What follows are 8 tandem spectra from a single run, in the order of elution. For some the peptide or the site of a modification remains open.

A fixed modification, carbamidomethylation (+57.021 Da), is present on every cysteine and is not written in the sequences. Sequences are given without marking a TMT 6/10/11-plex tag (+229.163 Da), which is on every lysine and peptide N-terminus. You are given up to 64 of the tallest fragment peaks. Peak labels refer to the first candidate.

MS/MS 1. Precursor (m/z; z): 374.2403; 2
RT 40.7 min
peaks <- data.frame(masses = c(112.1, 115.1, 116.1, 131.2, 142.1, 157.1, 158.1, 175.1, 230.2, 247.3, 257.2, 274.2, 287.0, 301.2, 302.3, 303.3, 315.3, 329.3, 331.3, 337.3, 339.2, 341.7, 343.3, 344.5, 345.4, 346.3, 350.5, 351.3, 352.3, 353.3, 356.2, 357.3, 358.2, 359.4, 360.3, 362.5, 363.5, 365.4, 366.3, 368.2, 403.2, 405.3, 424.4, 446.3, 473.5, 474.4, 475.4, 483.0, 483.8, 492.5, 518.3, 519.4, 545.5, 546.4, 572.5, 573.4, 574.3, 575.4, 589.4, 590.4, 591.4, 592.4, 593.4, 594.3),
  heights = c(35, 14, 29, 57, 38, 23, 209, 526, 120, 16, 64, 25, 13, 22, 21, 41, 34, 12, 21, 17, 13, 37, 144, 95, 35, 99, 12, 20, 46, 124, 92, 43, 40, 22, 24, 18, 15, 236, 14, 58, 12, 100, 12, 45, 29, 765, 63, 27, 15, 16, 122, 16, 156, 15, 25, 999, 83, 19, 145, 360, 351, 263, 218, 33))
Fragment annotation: -
Interpretation: no peptide assigned
Precursor neutral mass: 746.466 Da

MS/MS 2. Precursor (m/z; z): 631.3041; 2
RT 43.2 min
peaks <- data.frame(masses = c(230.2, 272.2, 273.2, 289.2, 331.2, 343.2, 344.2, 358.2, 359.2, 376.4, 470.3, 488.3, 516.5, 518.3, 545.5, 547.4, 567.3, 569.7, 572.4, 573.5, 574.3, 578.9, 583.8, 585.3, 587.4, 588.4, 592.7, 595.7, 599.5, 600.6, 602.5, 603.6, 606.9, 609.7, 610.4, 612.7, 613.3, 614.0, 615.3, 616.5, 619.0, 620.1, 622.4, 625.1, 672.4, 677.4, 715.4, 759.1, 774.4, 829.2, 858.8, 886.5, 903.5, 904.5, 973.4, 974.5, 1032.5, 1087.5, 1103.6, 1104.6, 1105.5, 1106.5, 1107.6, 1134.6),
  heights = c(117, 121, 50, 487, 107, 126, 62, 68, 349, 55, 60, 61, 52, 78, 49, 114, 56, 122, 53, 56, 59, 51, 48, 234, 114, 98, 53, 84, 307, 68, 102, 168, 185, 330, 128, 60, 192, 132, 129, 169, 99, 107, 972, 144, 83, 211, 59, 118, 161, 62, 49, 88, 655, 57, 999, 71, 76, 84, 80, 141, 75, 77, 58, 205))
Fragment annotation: 289.2 -> y3 +GGR | 677.4 -> y6 +SWD | 903.5 -> y8 +PE | 359.2 -> b1 +E | 585.3 -> b3 +PE | 672.4 -> b4 +S | 973.4 -> b6 +WD | 1087.5 -> b8 +GG | 272.2 -> y3-NH3 | 572.4 -> y5-H2O | 567.3 -> b3-H2O | 331.2 -> a1 | 622.4 -> parent-H2O++ | 904.5 -> y8 13C | 974.5 -> b6 13C
Interpretation: EPESWDGGR
ID confidence: 70%
Precursor neutral mass: 1260.594 Da

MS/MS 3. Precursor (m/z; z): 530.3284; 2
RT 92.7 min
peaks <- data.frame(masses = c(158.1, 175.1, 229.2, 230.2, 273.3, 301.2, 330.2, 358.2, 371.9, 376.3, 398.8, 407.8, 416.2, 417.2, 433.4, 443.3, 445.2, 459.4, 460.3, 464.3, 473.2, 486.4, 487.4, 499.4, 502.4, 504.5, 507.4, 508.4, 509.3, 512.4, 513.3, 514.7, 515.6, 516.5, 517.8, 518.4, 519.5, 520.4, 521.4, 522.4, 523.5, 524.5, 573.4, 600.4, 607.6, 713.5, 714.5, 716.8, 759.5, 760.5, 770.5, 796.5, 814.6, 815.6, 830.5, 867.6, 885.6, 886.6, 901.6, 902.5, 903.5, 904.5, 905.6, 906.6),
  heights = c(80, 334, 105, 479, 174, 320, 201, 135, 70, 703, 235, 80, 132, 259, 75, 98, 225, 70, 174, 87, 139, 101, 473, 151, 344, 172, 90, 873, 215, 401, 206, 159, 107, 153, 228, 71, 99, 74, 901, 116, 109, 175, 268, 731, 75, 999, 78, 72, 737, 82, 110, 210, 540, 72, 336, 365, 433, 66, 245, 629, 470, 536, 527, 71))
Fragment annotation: 175.1 -> y1 +R | 460.3 -> y4 +ITA | 573.4 -> y5 +L | 759.5 -> y6 +W | 301.2 -> b1 +A | 487.4 -> b2 +W | 600.4 -> b3 +L | 713.5 -> b4 +I | 814.6 -> b5 +T | 885.6 -> b6 +A | 158.1 -> y1-NH3 | 229.2 -> y2-NH3 | 330.2 -> y3-NH3 | 443.3 -> y4-NH3 | 796.5 -> b5-H2O | 867.6 -> b6-H2O | 273.3 -> a1 | 459.4 -> a2 | 521.4 -> parent-H2O++ | 714.5 -> b4 13C | 760.5 -> y6 13C | 815.6 -> b5 13C | 886.6 -> b6 13C
Interpretation: AWLITAR
ID confidence: 80%
Precursor neutral mass: 1058.642 Da

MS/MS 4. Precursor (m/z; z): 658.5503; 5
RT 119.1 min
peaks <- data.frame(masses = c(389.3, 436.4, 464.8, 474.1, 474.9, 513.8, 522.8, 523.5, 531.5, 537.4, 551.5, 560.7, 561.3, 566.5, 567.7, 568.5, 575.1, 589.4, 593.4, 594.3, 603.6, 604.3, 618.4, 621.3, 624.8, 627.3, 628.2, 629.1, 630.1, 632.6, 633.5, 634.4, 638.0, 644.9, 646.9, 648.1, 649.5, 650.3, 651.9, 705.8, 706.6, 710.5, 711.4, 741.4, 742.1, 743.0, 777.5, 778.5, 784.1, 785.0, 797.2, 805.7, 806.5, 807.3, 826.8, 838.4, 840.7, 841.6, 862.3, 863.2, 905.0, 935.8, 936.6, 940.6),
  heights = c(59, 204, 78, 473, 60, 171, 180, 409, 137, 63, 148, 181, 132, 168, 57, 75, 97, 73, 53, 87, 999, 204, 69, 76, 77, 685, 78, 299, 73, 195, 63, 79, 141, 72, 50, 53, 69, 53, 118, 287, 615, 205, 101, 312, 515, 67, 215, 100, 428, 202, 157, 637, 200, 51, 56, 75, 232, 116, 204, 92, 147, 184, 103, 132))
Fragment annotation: 777.5 -> y6 | 632.6 -> y8++ +EK | 741.4 -> y10++ +AF | 805.7 -> y11++ +Q | 862.3 -> y12++ +L | 935.8 -> y13++ +F | 627.3 -> b3 +MEH | 589.4 -> b8++ | 710.5 -> b10++ +EL | 784.1 -> b11++ +F | 840.7 -> b12++ +L | 603.6 -> b13+++ +Q | 561.3 -> y4-H2O | 628.2 -> b3 13C | 778.5 -> y6 13C
Interpretation: MEHVQADHELFLQAFEKPTQIYR
ID confidence: 80%
Precursor neutral mass: 3287.715 Da

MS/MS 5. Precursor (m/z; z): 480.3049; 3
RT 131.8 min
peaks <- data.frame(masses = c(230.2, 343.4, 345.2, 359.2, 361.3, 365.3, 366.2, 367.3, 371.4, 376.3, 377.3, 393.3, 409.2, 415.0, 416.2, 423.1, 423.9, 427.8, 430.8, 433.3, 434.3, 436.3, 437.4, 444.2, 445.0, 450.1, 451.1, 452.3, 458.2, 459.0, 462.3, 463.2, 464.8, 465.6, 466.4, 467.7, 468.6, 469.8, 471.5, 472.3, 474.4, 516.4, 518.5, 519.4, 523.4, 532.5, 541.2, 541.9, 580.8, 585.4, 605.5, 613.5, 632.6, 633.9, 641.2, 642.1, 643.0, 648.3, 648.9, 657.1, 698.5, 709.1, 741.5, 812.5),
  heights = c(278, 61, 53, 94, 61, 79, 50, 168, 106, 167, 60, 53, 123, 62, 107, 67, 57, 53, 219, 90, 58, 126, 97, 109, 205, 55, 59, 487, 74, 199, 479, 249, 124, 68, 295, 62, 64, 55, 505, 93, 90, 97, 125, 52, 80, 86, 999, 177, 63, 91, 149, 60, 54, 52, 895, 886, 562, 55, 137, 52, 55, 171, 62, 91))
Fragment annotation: -
Interpretation: no reliable match
Precursor neutral mass: 1437.893 Da

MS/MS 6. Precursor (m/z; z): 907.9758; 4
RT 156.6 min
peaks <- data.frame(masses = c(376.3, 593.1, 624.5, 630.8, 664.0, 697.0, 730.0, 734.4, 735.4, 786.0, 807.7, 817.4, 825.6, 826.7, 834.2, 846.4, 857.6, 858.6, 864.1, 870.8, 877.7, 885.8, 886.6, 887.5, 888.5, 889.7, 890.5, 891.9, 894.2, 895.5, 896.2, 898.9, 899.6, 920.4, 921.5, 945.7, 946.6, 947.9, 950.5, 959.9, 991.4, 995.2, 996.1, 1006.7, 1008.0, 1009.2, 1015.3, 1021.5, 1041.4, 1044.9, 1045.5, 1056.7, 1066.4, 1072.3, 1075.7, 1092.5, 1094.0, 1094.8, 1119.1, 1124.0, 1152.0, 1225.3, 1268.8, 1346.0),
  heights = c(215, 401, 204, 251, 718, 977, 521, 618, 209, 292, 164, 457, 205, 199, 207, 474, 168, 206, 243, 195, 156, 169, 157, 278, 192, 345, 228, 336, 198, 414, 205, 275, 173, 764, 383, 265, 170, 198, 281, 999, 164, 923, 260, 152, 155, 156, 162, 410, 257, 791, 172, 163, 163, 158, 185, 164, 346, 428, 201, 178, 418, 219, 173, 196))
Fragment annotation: -
Interpretation: unknown
Precursor neutral mass: 3627.874 Da

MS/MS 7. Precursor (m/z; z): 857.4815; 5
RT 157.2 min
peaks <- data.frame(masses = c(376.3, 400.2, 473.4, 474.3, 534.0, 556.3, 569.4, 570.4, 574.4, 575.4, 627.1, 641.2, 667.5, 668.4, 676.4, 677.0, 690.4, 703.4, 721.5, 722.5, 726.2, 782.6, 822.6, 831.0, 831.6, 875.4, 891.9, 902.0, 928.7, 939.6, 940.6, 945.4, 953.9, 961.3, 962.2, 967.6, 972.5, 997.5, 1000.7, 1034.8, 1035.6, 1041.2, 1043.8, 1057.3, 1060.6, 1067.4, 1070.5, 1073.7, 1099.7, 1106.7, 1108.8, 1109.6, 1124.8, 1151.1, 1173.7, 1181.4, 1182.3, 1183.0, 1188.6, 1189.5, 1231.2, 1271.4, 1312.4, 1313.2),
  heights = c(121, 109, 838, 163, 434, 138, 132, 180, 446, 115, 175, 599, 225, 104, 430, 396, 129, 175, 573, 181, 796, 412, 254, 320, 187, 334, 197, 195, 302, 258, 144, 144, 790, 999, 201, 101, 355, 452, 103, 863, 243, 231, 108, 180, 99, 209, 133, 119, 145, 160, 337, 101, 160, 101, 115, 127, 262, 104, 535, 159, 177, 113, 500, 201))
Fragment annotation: 376.3 -> y1 +K | 473.4 -> y2 +P | 574.4 -> y3 +T | 721.5 -> y4 +F | 831.0 -> y13++ | 1108.8 -> y18++ | 1182.3 -> y19++ +F | 945.4 -> y21+++ +IK | 667.5 -> b4 | 967.6 -> b6 +WN | 961.3 -> b13++ | 1034.8 -> b14++ +F | 1312.4 -> b19++ | 556.3 -> y3-H2O | 703.4 -> y4-H2O | 782.6 -> y12++ or b12++ | 474.3 -> y2 13C | 575.4 -> y3 13C | 668.4 -> b4 13C | 722.5 -> y4 13C
Interpretation: NPILWNVADVVIKFPEEEAPSTVLSQNLFTPK
ID confidence: 90%
Molecular formula: C191[13C]12H319N42[15N]3O55 | Theoretical neutral mass: 4282.3862 Da | Precursor error: -3.5 ppm | Precursor neutral mass: 4282.371 Da

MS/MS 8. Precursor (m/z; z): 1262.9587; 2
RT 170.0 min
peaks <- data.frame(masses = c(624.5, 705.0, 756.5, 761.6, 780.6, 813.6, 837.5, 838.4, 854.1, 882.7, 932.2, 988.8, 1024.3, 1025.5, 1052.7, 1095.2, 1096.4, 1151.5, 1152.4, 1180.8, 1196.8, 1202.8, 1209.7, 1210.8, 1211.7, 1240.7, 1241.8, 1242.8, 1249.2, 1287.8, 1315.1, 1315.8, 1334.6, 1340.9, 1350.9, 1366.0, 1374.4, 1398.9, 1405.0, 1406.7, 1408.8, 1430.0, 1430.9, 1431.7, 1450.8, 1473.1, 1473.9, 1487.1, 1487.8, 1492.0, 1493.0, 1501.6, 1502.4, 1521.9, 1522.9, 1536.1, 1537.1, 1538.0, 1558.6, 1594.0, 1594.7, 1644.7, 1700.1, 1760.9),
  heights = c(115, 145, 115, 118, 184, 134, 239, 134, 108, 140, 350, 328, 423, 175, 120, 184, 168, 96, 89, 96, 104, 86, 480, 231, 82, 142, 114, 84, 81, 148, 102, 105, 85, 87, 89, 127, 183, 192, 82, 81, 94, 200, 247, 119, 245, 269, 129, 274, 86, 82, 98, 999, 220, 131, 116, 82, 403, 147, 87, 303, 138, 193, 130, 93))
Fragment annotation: -
Interpretation: no confident match
Precursor neutral mass: 2523.903 Da

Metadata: Organism(s): Homo sapiens. Cleavage enzyme: trypsin. Tandem mass spectra were obtained on Orbitrap Fusion Lumos by means of CID fragmentation. MS2 resolution: low (0.5 m/z tolerance).